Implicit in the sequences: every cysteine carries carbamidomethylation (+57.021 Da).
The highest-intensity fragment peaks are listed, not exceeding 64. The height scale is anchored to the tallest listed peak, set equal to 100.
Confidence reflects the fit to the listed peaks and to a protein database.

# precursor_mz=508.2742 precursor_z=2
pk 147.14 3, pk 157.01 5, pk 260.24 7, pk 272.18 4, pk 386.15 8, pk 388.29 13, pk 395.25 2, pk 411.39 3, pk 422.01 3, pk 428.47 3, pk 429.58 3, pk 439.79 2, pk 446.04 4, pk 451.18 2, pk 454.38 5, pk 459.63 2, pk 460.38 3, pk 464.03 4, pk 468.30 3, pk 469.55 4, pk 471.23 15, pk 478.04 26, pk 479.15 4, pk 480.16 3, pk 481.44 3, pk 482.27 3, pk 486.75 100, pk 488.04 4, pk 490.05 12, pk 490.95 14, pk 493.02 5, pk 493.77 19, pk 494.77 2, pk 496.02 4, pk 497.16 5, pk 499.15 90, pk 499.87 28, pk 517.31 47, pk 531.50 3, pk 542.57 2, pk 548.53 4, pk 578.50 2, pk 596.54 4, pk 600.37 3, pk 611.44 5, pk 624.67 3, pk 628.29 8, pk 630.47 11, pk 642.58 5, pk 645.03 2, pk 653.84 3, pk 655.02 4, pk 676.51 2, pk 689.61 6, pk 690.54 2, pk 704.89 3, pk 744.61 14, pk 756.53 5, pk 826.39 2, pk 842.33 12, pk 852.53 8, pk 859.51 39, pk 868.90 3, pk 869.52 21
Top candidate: [Carbamyl]-LDNIEQLK (very likely)
Elemental formula: C43H74N12O16
Calculated mass: 1014.5346 Da
Backbone bonds with an ion: 7 of 7
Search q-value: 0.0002
From protein: Iron(3+)-hydroxamate-binding protein FhuD (fhuD, P37580)
Matched peaks:
| m/z | ion |
|---|---|
| 147.14 | y1+ |
| 157.01 | b1+ |
| 260.24 | y2+ |
| 272.18 | b2+ |
| 386.15 | b3+ |
| 388.29 | y3+ |
| 471.23 | a4+ |
| 517.31 | y4+ |
| 628.29 | b5+ |
| 630.47 | y5+ |
| 744.61 | y6+ |
| 756.53 | b6+ |
| 842.33 | y7-NH3+ |
| 852.53 | b7-NH3+ |
| 859.51 | y7+ |
| 869.52 | b7+ |

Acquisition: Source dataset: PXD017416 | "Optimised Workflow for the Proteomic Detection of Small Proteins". The sample derives from Bacillus subtilis subsp. subtilis str. 168. Conditions of this sample: strain: 168 trp+; material: cells; extract: Lys-C digest; method: LTQ Orbitrap Elite, CID. The method of fragmentation was CID. Fragment tolerance: 0.5 m/z.